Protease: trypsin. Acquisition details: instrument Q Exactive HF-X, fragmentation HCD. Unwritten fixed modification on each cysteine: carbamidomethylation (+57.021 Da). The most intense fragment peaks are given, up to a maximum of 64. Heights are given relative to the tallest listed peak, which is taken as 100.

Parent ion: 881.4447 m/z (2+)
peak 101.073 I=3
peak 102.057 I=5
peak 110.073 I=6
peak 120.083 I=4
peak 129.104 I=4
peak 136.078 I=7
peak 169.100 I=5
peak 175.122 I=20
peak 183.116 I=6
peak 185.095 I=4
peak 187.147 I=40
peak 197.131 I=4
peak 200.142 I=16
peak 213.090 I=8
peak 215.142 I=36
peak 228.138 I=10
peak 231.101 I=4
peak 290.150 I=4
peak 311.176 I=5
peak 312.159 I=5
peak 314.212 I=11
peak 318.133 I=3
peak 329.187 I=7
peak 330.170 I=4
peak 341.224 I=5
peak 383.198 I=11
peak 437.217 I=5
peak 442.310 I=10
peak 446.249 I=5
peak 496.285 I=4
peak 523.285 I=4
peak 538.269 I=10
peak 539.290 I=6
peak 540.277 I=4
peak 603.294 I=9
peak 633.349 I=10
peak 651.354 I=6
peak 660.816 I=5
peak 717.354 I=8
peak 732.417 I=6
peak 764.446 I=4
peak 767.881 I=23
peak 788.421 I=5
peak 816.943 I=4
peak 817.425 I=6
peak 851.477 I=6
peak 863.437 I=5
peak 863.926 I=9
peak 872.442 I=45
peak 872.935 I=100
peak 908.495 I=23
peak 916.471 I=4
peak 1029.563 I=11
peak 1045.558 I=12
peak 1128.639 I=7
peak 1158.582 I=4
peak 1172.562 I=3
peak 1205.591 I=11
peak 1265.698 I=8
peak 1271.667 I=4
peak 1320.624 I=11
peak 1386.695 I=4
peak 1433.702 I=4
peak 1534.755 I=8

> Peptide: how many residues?
15 residues in total.

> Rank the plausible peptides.
QVTLDCHGSLLTFDR [99%]

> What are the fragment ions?
175.122 y(1); 290.150 y(2); 437.217 y(3); 538.269 y(4); 651.354 y(5); 764.446 y(6); 851.477 y(7); 908.495 y(8); 1045.558 y(9); 523.285 y(9)^2; 1205.591 y(10); 603.294 y(10)^2; 1320.624 y(11); 660.816 y(11)^2; 1433.702 y(12); 717.354 y(12)^2; 1534.755 y(13); 767.881 y(13)^2; 817.425 y(14)^2; 228.138 b(2); 329.187 b(3); 633.349 y(5)-18; 311.176 b(3)-18; 312.159 b(3)-17; 539.290 b(5)-18; 540.277 b(5)-17; 101.073 a(1); 200.142 a(2); 872.442 parent-18^2; 872.935 parent-17^2; 187.147 TL-28 internal; 197.131 TL-18 internal; 215.142 TL internal; 314.212 VTL internal; 330.170 TLD internal; 110.073 imm H; 120.083 imm F